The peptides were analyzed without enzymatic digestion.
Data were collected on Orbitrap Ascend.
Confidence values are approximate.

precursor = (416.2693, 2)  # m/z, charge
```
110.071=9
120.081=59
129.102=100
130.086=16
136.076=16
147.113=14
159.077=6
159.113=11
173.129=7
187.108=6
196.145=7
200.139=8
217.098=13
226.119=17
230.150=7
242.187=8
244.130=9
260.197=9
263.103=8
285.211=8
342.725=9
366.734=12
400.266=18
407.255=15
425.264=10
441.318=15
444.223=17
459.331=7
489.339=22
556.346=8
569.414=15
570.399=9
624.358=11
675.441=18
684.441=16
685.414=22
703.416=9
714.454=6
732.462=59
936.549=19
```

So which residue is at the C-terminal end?
Lysine (K).

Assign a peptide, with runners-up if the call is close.
VGSVITKK
Estimated confidence: 99%

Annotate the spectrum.
a2 129.102
y1-NH3 130.086
y1 147.113
int(SV-CO) 159.113
int(SV) 187.108
b3-H2O 226.119
int(TK) 230.150
b3 244.130
y7 2+ 366.734
y4 489.339
y5-H2O 570.399
y6 675.441
y7-H2O 714.454
y7 732.462